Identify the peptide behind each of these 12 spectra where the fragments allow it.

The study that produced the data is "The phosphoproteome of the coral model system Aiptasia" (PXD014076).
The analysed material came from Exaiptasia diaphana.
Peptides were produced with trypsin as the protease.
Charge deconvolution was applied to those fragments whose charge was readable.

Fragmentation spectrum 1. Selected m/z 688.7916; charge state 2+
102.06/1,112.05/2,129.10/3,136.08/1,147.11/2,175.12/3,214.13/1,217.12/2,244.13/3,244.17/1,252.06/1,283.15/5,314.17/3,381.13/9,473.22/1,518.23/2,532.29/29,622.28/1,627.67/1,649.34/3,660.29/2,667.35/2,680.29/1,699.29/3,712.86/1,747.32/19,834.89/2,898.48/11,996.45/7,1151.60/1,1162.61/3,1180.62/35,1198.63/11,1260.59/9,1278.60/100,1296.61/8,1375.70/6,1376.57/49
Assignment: GRS(ph)PSIS(ph)PPYR, confident, 98%
Modified residues: phosphorylation on S3 and phosphorylation on S7
Elemental formula: C53H87N17O22P2
Error: -0.0 ppm
Bond coverage: 6 of 10
Protein's organism: Exaiptasia diaphana
Matched peaks: y(1) +R 175.12, y(4) +PPY 532.29, y(5) +S(ph) 699.29, y(8) +PSI 996.45, y(10)^2 +RS(ph) 660.29, b(2) +GR 214.13, b(3) +S(ph) 381.13, y(8)-H3PO4 898.48, b(3)-H3PO4 283.15, b(7)-H3PO4 747.32, precursor 1376.57, Y immonium 136.08

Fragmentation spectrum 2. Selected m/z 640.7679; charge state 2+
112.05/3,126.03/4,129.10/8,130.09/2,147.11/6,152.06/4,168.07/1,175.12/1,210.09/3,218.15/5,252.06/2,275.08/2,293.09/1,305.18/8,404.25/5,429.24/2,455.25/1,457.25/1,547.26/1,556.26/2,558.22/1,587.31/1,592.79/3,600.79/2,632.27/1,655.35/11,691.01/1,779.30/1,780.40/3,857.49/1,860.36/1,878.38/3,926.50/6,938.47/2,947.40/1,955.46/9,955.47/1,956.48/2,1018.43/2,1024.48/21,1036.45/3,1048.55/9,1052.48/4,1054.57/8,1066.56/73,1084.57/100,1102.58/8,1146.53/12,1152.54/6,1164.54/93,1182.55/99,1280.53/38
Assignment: ASS(ph)LRDS(ph)VSAK, leaning, 80%; AS(ph)SLRDS(ph)VSAK, doubtful, 10%
The doubt is over which residue is modified.
Protein's organism: Exaiptasia diaphana
Matched peaks under the best match: y(1) +K 147.11, y(2) +A 218.15, y(3) +S 305.18, y(4) +V 404.25, y(8) 955.46, y(1)-H2O 129.10, y(1)-NH3 130.09, y(8)-H3PO4 857.49, y(8)-H3PO4^2 429.24, y(9)-H3PO4 1024.48, y(10)-H3PO4^2 556.26, b(7)-H3PO4 779.30, b(8)-H3PO4 878.38, b(10)-H3PO4 1036.45, precursor 1280.53

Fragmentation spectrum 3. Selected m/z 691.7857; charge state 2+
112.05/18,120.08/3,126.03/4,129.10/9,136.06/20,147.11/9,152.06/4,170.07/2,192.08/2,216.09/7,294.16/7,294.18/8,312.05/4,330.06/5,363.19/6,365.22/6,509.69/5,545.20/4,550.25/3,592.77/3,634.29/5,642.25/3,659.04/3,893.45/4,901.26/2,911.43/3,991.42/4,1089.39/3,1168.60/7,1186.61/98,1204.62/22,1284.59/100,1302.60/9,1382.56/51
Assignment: RHS(ph)SGS(ph)FVAFK, tentative, 45%; RHS(ph)S(ph)GSFVAFK, doubtful, 35%; RHSS(ph)GS(ph)FVAFK, doubtful, 10%
The doubt is over which residue is modified.
Protein's organism: Exaiptasia diaphana
Matched peaks under the best match: y(1) +K 147.11, y(2) +F 294.18, y(3) +A 365.22, b(2) +RH 294.16, b(8)^2 509.69, b(9) +A 1089.39, b(9)^2 545.20, y(1)-H2O 129.10, b(3)-H3PO4 363.19, b(9)-H3PO4 991.42, precursor 1382.56, F immonium 120.08

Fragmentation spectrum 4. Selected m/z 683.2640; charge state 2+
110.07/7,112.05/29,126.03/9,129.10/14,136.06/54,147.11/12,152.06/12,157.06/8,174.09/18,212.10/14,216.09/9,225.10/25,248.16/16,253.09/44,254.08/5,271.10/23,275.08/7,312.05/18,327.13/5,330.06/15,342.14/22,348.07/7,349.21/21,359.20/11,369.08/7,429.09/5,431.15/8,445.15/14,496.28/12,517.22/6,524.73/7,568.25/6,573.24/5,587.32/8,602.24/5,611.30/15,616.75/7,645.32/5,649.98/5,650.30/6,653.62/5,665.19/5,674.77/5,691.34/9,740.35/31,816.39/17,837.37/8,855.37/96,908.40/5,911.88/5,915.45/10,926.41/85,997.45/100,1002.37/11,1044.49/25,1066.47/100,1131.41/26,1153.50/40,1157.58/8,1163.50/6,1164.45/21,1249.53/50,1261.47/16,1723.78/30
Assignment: NSS(ph)AADEDFTTK, leaning, 75%; NS(ph)SAADEDFTTK, doubtful, 25%
The doubt is over which residue is modified.
Protein's organism: Exaiptasia diaphana
Matched peaks under the best match: y(1) +K 147.11, y(2) +T 248.16, y(3) +T 349.21, y(4) +F 496.28, y(5) +D 611.30, y(6) +E 740.35, y(7) +D 855.37, y(8) +A 926.41, y(9) +A 997.45, y(10) +S(ph) 1164.45, b(3) +NSS(ph) 369.08, y(1)-H2O 129.10, y(8)-H2O 908.40, y(10)-H3PO4 1066.47, y(11)-H3PO4 1153.50, b(3)-H3PO4 271.10, b(4)-H3PO4 342.14, a(2) 174.09

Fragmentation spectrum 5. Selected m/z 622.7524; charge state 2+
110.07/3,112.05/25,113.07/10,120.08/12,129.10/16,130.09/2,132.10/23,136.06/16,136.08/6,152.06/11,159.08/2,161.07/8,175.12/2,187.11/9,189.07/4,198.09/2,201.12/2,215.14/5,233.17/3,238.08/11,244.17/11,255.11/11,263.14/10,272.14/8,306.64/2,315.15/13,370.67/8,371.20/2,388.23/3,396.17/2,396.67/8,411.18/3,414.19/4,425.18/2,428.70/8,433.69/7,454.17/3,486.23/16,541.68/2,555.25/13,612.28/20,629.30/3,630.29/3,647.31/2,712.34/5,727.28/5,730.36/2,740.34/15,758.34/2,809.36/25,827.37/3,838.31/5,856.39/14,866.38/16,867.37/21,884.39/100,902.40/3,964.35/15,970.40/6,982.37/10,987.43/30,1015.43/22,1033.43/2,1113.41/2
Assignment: DRVDS(ph)GQSGML, confident, 99%
Modified residues: phosphorylation on S5
Elemental formula: C45H78N15O22PS
Error: -0.1 ppm
Bond coverage: 6 of 10
Matched peaks: y(1) +L 132.10, y(2) +M 263.14, b(2) +DR 272.14, b(3) +V 371.20, b(4) +D 486.23, b(7) +S(ph)GQ 838.31, b(9) +SG 982.37, b(10) +M 1113.41, b(2)-NH3 255.11, b(5)-H3PO4 555.25, b(6)-H3PO4 612.28, b(6)-H3PO4^2 306.64, b(7)-H3PO4 740.34, b(7)-H3PO4^2 370.67, b(8)-H3PO4 827.37, b(8)-H3PO4^2 414.19, b(8)-H2O^2 454.17, b(9)-H3PO4 884.39, b(9)-H2O 964.35, b(10)-H3PO4 1015.43, int(GM-CO) 161.07, int(GM) 189.07

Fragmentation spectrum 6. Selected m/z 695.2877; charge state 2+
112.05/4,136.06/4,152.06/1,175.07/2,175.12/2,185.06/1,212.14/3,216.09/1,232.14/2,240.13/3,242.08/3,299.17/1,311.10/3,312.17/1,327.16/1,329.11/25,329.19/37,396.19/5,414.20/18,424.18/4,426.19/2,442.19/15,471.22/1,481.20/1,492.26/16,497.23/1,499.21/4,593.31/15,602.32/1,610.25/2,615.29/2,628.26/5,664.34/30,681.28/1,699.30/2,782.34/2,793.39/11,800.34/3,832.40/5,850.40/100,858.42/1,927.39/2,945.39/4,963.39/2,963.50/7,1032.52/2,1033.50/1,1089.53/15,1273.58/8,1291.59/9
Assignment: DSGS(ph)IGEATYPGR, fairly confident, 90%; DS(ph)GSIGEATYPGR, doubtful, 5%
The doubt is over which residue is modified.
Modified residues: phosphorylation on S4
Elemental formula: C54H85N16O25P
Error: -0.1 ppm
Bond coverage: 9 of 12
Protein's organism: Exaiptasia diaphana
Matched peaks under the best match: y(1) +R 175.12, y(2) +G 232.14, y(3) +P 329.19, y(4) +Y 492.26, y(5) +T 593.31, y(6) +A 664.34, y(7) +E 793.39, y(8) +G 850.40, y(9) +I 963.50, y(3)-NH3 312.17, y(8)-H2O 832.40, y(11)-H3PO4 1089.53, b(2)-H2O 185.06, b(3)-H2O 242.08, b(4)-H3PO4 329.11, b(5)-H3PO4 442.19, b(6)-H3PO4 499.21, b(7)-H3PO4 628.26, b(8)-H3PO4 699.30, b(9)-H3PO4 800.34, a(2) 175.07

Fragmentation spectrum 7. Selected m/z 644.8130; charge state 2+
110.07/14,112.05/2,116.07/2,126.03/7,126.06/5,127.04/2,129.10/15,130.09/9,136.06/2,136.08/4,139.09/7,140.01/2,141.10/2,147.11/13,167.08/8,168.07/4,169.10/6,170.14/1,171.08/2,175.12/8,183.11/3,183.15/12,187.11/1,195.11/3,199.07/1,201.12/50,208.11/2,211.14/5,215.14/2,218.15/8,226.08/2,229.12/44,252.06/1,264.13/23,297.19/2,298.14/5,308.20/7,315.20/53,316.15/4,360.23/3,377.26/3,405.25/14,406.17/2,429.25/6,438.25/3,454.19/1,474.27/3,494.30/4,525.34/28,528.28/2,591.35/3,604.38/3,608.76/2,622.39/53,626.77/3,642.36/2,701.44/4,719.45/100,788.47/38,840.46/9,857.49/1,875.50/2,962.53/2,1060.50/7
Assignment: VESSS(ph)PPPLPAK, fairly confident, 95%
Modified residues: phosphorylation on S5
Elemental formula: C54H90N13O21P
Error: +0.2 ppm
Bond coverage: 8 of 11
Protein's organism: Exaiptasia diaphana
Matched peaks: y(1) +K 147.11, y(2) +A 218.15, y(3) +P 315.20, y(5) +PL 525.34, y(6) +P 622.39, y(7) +P 719.45, y(7)^2 360.23, y(10) +SSS(ph) 1060.50, b(2) +VE 229.12, b(3) +S 316.15, y(1)-H2O 129.10, y(1)-NH3 130.09, y(3)-H2O 297.19, y(8)-H3PO4 788.47, y(9)-H3PO4 875.50, y(9)-H3PO4^2 438.25, y(10)-H3PO4 962.53, b(3)-H2O 298.14, a(2) 201.12, int(PA-CO) 141.10, int(PA) 169.10, int(PL-CO) 183.15, int(PP) 195.11, int(PL) 211.14, int(PPL) 308.20, int(PPPL) 405.25

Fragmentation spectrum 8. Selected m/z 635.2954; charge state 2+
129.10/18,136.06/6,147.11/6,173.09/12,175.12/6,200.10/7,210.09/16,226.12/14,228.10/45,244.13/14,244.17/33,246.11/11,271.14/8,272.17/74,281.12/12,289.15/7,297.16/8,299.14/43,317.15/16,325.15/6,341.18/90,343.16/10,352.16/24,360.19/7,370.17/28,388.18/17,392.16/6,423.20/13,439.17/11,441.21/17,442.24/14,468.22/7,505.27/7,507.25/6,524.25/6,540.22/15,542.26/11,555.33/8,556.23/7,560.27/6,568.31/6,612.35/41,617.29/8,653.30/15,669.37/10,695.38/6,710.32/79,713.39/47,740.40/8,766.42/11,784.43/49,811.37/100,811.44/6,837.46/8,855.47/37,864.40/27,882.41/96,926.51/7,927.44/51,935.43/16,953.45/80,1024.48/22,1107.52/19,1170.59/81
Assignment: GSTAAATGLTS(ph)PR, confident, 99%
Modified residues: phosphorylation on S11
Elemental formula: C48H85N16O22P
Error: +0.0 ppm
Bond coverage: 10 of 12
Protein's organism: Exaiptasia diaphana
Matched peaks: y(1) +R 175.12, y(2) +P 272.17, y(3) +S(ph) 439.17, y(4) +T 540.22, y(5) +L 653.30, y(6) +G 710.32, y(7) +T 811.37, y(8) +A 882.41, y(9) +A 953.45, y(10) +A 1024.48, b(3) +GST 246.11, b(4) +A 317.15, b(5) +A 388.18, b(7) +AT 560.27, b(8) +G 617.29, y(4)-H3PO4 442.24, y(5)-H3PO4 555.33, y(6)-H3PO4 612.35, y(7)-H3PO4 713.39, y(8)-H3PO4 784.43, y(8)-H2O 864.40, y(9)-H3PO4 855.47, y(9)-H2O 935.43, y(9)-H2O^2 468.22, y(10)-H3PO4 926.51, y(11)-H2O 1107.52, b(3)-H2O 228.10, b(4)-H2O 299.14, b(5)-H2O 370.17, b(6)-H2O 441.21, b(7)-H2O 542.26, a(4) 289.15, a(5) 360.19, int(TA) 173.09, int(TAA-H2O) 226.12, int(TAA) 244.13

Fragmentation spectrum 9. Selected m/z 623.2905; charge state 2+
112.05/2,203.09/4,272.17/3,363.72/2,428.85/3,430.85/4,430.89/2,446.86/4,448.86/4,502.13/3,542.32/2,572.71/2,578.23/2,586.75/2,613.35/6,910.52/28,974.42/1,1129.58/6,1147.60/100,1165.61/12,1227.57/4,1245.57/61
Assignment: (pyro)-QGS(ph)PSLAGGRPR, fairly confident, 90%
Modified residues: cyclisation to pyroglutamate on the N-terminus and phosphorylation on S3
Elemental formula: C48H81N18O19P
Error: +0.1 ppm
Bond coverage: 5 of 11
Protein's organism: Exaiptasia diaphana
Matched peaks: y(2) +PR 272.17, y(5) +GGR 542.32, y(6) +A 613.35, y(7)^2 +L 363.72, y(9) +PS 910.52, b(10) 974.42, b(5)-H2O 502.13, precursor 1245.57

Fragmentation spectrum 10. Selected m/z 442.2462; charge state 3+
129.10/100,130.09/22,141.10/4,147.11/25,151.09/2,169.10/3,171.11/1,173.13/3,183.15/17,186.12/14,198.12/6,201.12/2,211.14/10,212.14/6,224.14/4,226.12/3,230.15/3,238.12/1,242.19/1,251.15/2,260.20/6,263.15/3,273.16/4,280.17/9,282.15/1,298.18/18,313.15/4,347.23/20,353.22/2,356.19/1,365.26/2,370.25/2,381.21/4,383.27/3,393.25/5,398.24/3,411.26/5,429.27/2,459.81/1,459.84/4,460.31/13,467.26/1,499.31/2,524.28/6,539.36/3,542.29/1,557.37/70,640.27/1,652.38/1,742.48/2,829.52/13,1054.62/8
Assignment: KTS(ph)VSGKPLSLK, confident, 98%
Modified residues: phosphorylation on S3
Elemental formula: C55H102N15O20P
Error: +0.3 ppm
Bond coverage: 9 of 11
Matched peaks: y(1) +K 147.11, y(2) +L 260.20, y(3) +S 347.23, y(4) +L 460.31, y(5) +P 557.37, y(7) +GK 742.48, y(8) +S 829.52, b(2) +KT 230.15, b(6) 640.27, y(1)-H2O 129.10, y(1)-NH3 130.09, y(2)-H2O 242.19, y(5)-H2O 539.36, y(10)-H3PO4^2 499.31, b(2)-H2O 212.14, b(4)-H3PO4 398.24, b(6)-H3PO4 542.29, int(LS-CO) 173.13, int(PL-CO) 183.15, int(GK) 186.12, int(LS) 201.12, int(PL) 211.14, int(SGK) 273.16, int(PLS-H2O) 280.17, int(PLS) 298.18, int(PLSL) 411.26

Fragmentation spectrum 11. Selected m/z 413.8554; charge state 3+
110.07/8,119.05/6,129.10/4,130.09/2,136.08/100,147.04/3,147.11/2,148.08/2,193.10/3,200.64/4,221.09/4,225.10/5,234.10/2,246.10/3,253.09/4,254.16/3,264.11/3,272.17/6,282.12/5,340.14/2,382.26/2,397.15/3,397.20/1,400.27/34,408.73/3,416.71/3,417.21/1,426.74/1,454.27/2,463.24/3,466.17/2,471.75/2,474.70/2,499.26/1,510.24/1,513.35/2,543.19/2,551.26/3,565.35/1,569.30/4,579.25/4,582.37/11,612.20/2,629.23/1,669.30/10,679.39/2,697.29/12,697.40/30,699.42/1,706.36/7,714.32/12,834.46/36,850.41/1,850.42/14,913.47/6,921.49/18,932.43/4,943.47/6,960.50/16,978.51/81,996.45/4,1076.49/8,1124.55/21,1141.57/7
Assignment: YGSHDS(ph)LPRK, fairly confident, 85%; YGS(ph)HDSLPRK, doubtful, 15%
The doubt is over which residue is modified.
Modified residues: phosphorylation on S6
Elemental formula: C50H79N16O19P
Error: -0.1 ppm
Bond coverage: 6 of 9
Protein's organism: Exaiptasia diaphana
Matched peaks under the best match: y(1) +K 147.11, y(3) +PR 400.27, y(3)^2 200.64, y(4) +L 513.35, y(7) +HDS(ph) 932.43, y(8)^2 +S 510.24, y(9) +G 1076.49, b(2) +YG 221.09, y(1)-H2O 129.10, y(1)-NH3 130.09, y(3)-H2O 382.26, y(5)-H3PO4 582.37, y(6)-H3PO4 697.40, y(7)-H3PO4 834.46, y(8)-H3PO4 921.49, y(9)-H3PO4 978.51, b(6)-H3PO4 629.23, a(2) 193.10, int(SH) 225.10, int(HD) 253.09, int(PR) 254.16, int(GSH-H2O) 264.11, int(GSH) 282.12, int(GSHD) 397.15, H immonium 110.07, Y immonium 136.08

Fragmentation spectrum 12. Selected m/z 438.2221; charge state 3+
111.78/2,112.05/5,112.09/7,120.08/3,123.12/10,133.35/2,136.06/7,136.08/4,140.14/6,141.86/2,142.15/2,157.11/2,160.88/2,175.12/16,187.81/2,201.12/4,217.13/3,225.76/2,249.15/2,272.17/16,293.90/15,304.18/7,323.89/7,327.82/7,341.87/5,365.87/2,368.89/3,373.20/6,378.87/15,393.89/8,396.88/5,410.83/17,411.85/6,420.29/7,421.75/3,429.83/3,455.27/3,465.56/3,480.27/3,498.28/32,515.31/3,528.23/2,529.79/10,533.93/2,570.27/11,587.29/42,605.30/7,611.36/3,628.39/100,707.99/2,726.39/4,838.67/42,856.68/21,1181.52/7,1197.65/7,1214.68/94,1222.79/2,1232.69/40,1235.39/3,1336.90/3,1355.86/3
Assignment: RFS(ph)VDLSRPR, confident, 99%
Modified residues: phosphorylation on S3
Elemental formula: C53H90N19O18P
Error: -0.3 ppm
Bond coverage: 6 of 9
Protein's organism: Exaiptasia diaphana
Matched peaks: y(1) +R 175.12, y(2) +P 272.17, y(4) +SR 515.31, y(5) +L 628.39, y(7)^2 +VD 421.75, b(2) +RF 304.18, y(1)-H2O 157.11, y(4)-NH3 498.28, y(4)-H2O^2 249.15, y(5)-NH3 611.36, y(6)-NH3 726.39, y(9)-H3PO4^2 529.79, y(9)-NH3^2 570.27, b(3)-H3PO4 373.20, b(5)-H3PO4 587.29, R-NH3 immonium 112.09, F immonium 120.08